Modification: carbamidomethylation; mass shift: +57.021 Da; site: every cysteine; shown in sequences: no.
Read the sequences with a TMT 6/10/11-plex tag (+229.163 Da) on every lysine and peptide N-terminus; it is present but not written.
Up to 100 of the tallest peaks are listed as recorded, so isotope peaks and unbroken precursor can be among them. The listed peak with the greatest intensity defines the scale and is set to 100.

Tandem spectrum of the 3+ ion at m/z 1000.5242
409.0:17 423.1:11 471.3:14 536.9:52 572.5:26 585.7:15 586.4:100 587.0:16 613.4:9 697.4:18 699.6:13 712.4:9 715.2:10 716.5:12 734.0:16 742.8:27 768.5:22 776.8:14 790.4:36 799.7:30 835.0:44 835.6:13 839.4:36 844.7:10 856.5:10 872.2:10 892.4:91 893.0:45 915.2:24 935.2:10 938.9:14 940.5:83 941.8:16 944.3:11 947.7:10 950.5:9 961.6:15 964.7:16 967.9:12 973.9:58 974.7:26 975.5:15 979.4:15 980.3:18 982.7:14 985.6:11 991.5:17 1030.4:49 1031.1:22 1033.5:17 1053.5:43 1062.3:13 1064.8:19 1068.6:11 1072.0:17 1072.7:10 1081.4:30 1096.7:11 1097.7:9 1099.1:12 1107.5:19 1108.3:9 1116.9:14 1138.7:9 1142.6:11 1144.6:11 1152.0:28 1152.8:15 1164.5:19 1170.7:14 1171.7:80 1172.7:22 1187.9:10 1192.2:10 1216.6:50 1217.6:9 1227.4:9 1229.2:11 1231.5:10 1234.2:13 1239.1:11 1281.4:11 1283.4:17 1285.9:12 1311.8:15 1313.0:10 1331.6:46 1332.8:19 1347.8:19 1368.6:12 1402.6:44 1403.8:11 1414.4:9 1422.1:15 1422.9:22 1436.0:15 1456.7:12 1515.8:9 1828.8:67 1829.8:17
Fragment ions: y5 697.4; y6 768.5; y7 839.4; y8 940.5; y9 1053.5; y10 1216.6; y11 1331.6; y12 1402.6; y13 1515.8; y16 1828.8; y16^2 915.2; y17^2 964.7; y20^2 1142.6; b2 716.5; b3 844.7; b5^2 536.9; b6 1171.7; b6^2 586.4; b8^2 699.6; b10^2 799.7; b11^2 835.0; b12^2 892.4; b13^2 973.9; b15^2 1081.4; b16^2 1116.9; b17^2 1152.0; b19^2 1283.4; b20^2 1347.8; b14^2 or y18^2 1030.4; b6 13C 1172.7; y10 13C 1217.6; y11 13C 1332.8; y12 13C 1403.8; y16 13C 1829.8
ID: EKQPMVPESLADYITAAYVEMR, high, 99%
Modified residues: only the fixed ones
Formula: C128[13C]8H217N29[15N]2O40S2
Monoisotopic mass: 2998.5550 Da
Mass error: -1.4 ppm
Cleavages seen: 16 of 21
Protein: DNA replication licensing factor MCM7 (MCM7, P33993)
Residues: 568-589
Residues whose order the peaks leave open: E1-K2, P4-M5, P7-E8, Y18-V19, M21-R22

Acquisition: The origin of the sample is Homo sapiens. The proteins had been digested by trypsin. Setup: Orbitrap Fusion Lumos, CID. The fragment scans are low resolution (about ±0.5 m/z).